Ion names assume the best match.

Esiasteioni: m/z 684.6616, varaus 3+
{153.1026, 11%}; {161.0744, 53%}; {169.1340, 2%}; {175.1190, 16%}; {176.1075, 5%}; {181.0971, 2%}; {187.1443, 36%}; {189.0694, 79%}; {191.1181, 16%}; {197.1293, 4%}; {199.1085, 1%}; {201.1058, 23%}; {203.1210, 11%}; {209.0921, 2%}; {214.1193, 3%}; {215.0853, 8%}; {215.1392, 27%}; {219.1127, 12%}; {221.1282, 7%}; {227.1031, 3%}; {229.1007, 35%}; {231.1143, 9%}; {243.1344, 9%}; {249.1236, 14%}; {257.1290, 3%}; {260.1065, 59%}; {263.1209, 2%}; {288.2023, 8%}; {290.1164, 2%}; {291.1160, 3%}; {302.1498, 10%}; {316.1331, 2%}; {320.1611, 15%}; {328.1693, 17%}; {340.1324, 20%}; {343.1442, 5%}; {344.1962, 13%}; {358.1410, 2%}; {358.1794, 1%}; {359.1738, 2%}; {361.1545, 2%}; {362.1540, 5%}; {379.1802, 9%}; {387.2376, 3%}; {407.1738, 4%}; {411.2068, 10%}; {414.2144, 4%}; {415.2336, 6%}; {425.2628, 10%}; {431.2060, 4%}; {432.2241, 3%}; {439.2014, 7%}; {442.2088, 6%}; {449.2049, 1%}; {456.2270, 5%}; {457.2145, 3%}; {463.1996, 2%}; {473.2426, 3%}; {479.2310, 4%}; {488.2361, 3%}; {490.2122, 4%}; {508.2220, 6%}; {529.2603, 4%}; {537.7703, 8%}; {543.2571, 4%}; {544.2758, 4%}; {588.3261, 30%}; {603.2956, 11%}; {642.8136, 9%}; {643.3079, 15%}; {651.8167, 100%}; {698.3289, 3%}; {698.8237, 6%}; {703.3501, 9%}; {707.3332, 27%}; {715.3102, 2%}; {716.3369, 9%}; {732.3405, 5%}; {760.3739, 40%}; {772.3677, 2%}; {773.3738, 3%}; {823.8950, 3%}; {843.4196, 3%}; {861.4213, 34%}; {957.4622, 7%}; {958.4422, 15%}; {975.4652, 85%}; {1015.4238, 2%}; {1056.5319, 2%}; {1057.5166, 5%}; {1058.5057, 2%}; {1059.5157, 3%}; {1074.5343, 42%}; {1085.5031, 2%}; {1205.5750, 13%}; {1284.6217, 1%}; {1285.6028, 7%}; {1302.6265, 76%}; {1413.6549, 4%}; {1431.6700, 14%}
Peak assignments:
| m/z | ion |
|---|---|
| 175.1190 | y1 |
| 288.2023 | y2 |
| 425.2628 | y3 |
| 588.3261 | y4 |
| 703.3501 | y5 |
| 760.3739 | y6 |
| 861.4213 | y7 |
| 975.4652 | y8 |
| 488.2361 | y8^2 |
| 1074.5343 | y9 |
| 537.7703 | y9^2 |
| 1205.5750 | y10 |
| 603.2956 | y10^2 |
| 1302.6265 | y11 |
| 651.8167 | y11^2 |
| 1431.6700 | y12 |
| 716.3369 | y12^2 |
| 189.0694 | b2 |
| 260.1065 | b3 |
| 407.1738 | b4 |
| 508.2220 | b5 |
| 957.4622 | y8-18 |
| 958.4422 | y8-17 |
| 479.2310 | y8-18^2 |
| 1056.5319 | y9-18 |
| 1057.5166 | y9-17 |
| 529.2603 | y9-17^2 |
| 1284.6217 | y11-18 |
| 1285.6028 | y11-17 |
| 642.8136 | y11-18^2 |
| 643.3079 | y11-17^2 |
| 1413.6549 | y12-18 |
| 707.3332 | y12-18^2 |
| 490.2122 | b5-18 |
| 732.3405 | b7-18 |
| 161.0744 | a2 |
| 379.1802 | a4 |
| 187.1443 | internal-TI-28 |
| 191.1181 | internal-AF-28 |
| 197.1293 | internal-TI-18 |
| 199.1085 | internal-EP-28 |
| 201.1058 | internal-PM-28 |
| 203.1210 | internal-MV-28 |
| 209.0921 | internal-EP-18 |
| 214.1193 | internal-VN |
| 215.1392 | internal-TI |
| 219.1127 | internal-AF |
| 221.1282 | internal-FT-28 |
| 227.1031 | internal-EP |
| 229.1007 | internal-PM |
| 231.1143 | internal-MV |
| 243.1344 | internal-IE |
| 249.1236 | internal-FT |
| 302.1498 | internal-AFT-18 |
| 320.1611 | internal-AFT |
| 328.1693 | internal-PMV |
| 340.1324 | internal-EPM-18 |
| 358.1410 | internal-EPM |
| 414.2144 | internal-YHI |
| 442.2088 | internal-PMVN |
| 457.2145 | internal-EPMV |
| 543.2571 | internal-PMVNT |
| 1058.5057 | y9-17 iso1 |
Candidate sequences:
1. GMAFTIEPMVNTGDYHIR | 0.99
PTMs: none | Calculated mass: 2050.9605 Da | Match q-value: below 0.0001 | Taxon: Photorhabdus laumondii | Precursor neutral mass: 2050.963 Da | Stretches of unproven order: G1-M2

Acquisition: The specimen is from Photorhabdus laumondii. Protein cleavage by trypsin. Spectra were acquired on Q Exactive.